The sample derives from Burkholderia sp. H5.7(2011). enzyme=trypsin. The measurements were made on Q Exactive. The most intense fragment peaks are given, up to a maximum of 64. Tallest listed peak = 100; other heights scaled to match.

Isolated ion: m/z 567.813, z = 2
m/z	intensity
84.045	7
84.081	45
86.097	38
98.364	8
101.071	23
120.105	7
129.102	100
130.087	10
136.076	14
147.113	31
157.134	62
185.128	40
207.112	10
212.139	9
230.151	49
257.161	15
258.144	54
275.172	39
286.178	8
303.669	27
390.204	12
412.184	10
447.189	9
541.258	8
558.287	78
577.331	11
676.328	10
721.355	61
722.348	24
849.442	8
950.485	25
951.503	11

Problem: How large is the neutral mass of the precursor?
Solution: The calculation (m/z − 1.00728) × 2 returns 1133.611 Da.

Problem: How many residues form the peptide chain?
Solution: 10 amino acid residues.

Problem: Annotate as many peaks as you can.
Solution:
- 147.113: y1 +K
- 275.172: y2 +Q
- 390.204: y3 +D
- 558.287: y5 +PA
- 721.355: y6 +Y
- 849.442: y7 +K
- 950.485: y8 +T
- 185.128: b2 +AL
- 286.178: b3 +T
- 577.331: b5 +KY
- 129.102: y1-H2O
- 130.087: y1-NH3
- 257.161: y2-H2O
- 258.144: y2-NH3
- 541.258: y5-NH3
- 157.134: a2
- 212.139: TK-H2O internal
- 230.151: TK internal
- 412.184: PADQ internal
- 447.189: YPAD internal
- 84.045: imm Q-NH3
- 84.081: imm K-NH3
- 86.097: imm L/I
- 101.071: imm Q
- 136.076: imm Y

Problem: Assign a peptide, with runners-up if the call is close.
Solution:
1. ALTKYPADQK [99%]

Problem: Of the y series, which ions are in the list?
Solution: y1, y2, y3, y5, y6, y7 and y8.